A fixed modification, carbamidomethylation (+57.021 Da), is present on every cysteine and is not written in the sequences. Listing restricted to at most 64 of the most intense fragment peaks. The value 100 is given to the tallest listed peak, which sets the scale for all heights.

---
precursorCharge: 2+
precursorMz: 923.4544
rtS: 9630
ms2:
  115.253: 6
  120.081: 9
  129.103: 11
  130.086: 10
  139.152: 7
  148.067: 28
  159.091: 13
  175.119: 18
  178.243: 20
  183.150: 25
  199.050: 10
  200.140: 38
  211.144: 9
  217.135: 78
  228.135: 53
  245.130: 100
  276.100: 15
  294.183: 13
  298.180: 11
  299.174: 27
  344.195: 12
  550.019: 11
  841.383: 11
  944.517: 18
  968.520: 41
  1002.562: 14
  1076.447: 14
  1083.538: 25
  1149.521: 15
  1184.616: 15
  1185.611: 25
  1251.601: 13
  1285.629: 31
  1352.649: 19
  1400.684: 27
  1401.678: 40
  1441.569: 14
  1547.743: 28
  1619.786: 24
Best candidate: NLAFDTTDGSLEFLFR
P(correct): 0.99
Modifications: none
Molecular formula: C84H124N20O27
Precursor error: -0.1 ppm
Bonds covered: 8 of 15
Source protein: RRM domain-containing protein (rbd-1, Q9XU67)
Residues: 647-662
Protein's organism: Caenorhabditis elegans
Neutral mass: 1844.894 Da
Order not shown by the fragments: N1-L2, G9-F15
Assignments:
175.119,y1
968.520,y8
1083.538,y9
1184.616,y10
1285.629,y11
1400.684,y12
1547.743,y13
228.135,b2
299.174,b3
200.140,a2
120.081,imm(F)
1401.678,y12+i

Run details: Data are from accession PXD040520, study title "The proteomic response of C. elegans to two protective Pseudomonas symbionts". The biological source of the sample is Caenorhabditis elegans. Recorded for this sample: material: whole body; genotype: wild type; treatment: Pseudomonas lurida MYb11; time: 12 h post L4 (young adult); medium: peptone-free medium plates. Digestion of the proteins employed trypsin. Acquisition: HCD on Orbitrap Fusion Lumos.